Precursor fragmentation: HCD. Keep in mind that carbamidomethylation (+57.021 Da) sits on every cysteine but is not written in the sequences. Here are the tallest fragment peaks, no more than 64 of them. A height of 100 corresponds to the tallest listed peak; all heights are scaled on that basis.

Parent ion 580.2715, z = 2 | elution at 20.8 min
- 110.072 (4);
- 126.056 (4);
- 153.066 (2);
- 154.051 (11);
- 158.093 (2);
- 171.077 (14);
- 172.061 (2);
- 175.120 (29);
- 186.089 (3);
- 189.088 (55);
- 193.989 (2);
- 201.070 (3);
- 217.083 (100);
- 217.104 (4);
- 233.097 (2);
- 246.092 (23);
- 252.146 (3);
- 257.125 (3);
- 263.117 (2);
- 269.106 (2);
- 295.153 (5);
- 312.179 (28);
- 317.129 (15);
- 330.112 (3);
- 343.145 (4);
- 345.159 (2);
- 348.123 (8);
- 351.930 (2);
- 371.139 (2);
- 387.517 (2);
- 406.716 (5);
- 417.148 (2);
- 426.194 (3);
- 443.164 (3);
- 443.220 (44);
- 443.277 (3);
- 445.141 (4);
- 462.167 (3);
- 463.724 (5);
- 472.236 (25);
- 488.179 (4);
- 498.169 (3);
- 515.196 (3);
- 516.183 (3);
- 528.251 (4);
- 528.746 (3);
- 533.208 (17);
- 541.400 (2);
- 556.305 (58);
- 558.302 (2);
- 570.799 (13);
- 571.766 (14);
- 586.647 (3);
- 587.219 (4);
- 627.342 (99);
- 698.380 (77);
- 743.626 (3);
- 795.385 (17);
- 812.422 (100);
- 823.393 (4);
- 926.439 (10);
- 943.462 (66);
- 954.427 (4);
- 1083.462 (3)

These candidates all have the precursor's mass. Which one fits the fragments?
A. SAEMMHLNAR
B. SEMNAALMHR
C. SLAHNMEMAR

B, peptide SEMNAALMHR.

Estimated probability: 99%
Interpreted peaks: imm. H at 110.07 | y1-NH3 at 158.09 | y1 at 175.12 | internal NA at 186.09 | a2 at 189.09 | b2 at 217.08 | internal MN at 246.09 | internal NAA at 257.13 | internal MH at 269.11 | y2-NH3 at 295.15 | y2 at 312.18 | internal MNA at 317.13 | b3-H2O at 330.11 | b3 at 348.12 | y7++ at 406.72 | y3-NH3 at 426.19 | y3 at 443.22 | b4-NH3 at 445.14 | b4 at 462.17 | y8-NH3++ at 463.72 | y8++ at 472.24 | b5-H2O at 515.20 | b5-NH3 at 516.18 | b5 at 533.21 | y4 at 556.31 | b6-NH3 at 587.22 | y5 at 627.34 | y6 at 698.38 | y7 at 812.42 | y8-NH3 at 926.44 | y8 at 943.46